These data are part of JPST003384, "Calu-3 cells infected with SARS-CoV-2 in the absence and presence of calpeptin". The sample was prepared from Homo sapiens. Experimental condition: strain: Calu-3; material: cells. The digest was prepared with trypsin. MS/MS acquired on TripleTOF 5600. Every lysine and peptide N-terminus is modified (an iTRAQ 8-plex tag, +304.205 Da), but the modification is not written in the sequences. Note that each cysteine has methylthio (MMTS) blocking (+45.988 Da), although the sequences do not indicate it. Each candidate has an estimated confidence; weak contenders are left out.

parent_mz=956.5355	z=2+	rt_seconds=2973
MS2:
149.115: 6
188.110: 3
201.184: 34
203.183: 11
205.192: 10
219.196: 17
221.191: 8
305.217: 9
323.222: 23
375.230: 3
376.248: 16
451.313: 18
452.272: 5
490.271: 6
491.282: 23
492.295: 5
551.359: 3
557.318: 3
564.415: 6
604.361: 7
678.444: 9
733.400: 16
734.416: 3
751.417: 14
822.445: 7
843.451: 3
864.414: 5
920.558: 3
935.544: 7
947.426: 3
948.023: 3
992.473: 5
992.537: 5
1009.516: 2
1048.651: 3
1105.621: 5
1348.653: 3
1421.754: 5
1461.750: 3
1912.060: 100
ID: ADLEMQIENLK
Reliability: 0.99
Molecular formula: C69[13C]14H142N20[15N]2O26S
Calculated monoisotopic mass: 1911.0597 Da
Intensity explained: 49%
Observed mass: 1911.056 Da
Interpreted peaks:
  451.313 y1
  678.444 y3
  920.558 y5
  376.248 b1
  491.282 b2
  604.361 b3
  733.400 b4
  1348.653 b9
  1461.750 b10
  452.272 y5-NH3++
  948.023 parent-NH3++
  1912.060 parent